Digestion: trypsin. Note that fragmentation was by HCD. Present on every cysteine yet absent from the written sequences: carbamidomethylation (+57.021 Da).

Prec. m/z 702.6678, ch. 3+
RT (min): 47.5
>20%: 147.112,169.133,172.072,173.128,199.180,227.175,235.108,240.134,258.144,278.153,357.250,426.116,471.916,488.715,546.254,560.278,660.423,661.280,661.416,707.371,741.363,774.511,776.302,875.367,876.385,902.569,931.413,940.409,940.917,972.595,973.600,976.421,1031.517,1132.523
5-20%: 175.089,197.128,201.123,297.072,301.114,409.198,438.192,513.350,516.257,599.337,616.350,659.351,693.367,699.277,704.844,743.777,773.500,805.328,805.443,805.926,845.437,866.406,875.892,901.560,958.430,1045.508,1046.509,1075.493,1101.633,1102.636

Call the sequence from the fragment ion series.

With a charge of 3+, the precursor at m/z 702.6678 amounts to 2104.982 Da as a neutral molecule.

y series, read from the C-terminus, beginning at water plus a proton (19.018):
y1 147.112: +128.094 = K
y2 278.153: +131.041 = M
y3 409.198: +131.045 = M
y4 546.254: +137.056 = H
y5 661.280: +115.026 = D
y6 776.302: +115.022 = D
y7 875.367: +99.065 = V
y8 976.421: +101.054 = T
y9 1075.493: +99.072 = V
y10 1132.523: +57.030 = G
The last y ion falls 973.47 short of MH+, which corresponds to an unresolved gap

The b ladder begins at 1.007 (a proton) and is read from the N-terminus:
b2 227.175: +226.168 = tentatively L/I + L/I
b 599.337: +372.162 = tentatively W + W
b 845.437: +246.100 = a gap, perhaps M(+15.99) + V
b 1031.517: +186.080 = a gap, perhaps W, or A + D, or E + G

Joining the ladders at b 845.437 and y 1132.523: 129.04 = E

What the steps support is [gap 226.168][gap 372.162][gap 246.100]EGVTVDDHMMK; they leave the rest open.

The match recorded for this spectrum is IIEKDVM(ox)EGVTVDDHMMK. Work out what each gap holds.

226.168 Da is II, whose residues add up to 226.168.
372.162 Da is EKD, whose residues add up to 372.164.
246.100 Da is VM(ox), whose residues add up to 246.104.
Calculated mass 2104.984 Da; observed 2104.982 Da.

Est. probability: 99%
Identified fragments: y1 (147.11); VT-CO internal (173.13); a2 (199.18); VT internal (201.12); b2 (227.18); EK-H2O internal (240.13); EK internal (258.14); y2 (278.15); y3 (409.20); y7^2+ (438.19); y8^2+ (488.72); b9^2+ (516.26); y4 (546.25); b5 (599.34); y5 (661.28); y6 (776.30); b7 (845.44); y7 (875.37); y15^2+ (875.89); y16-H2O^2+ (931.41); y16^2+ (940.41); y16^2+ 13C (940.92); y8 (976.42); b9 (1031.52); y9 (1075.49); y10 (1132.52)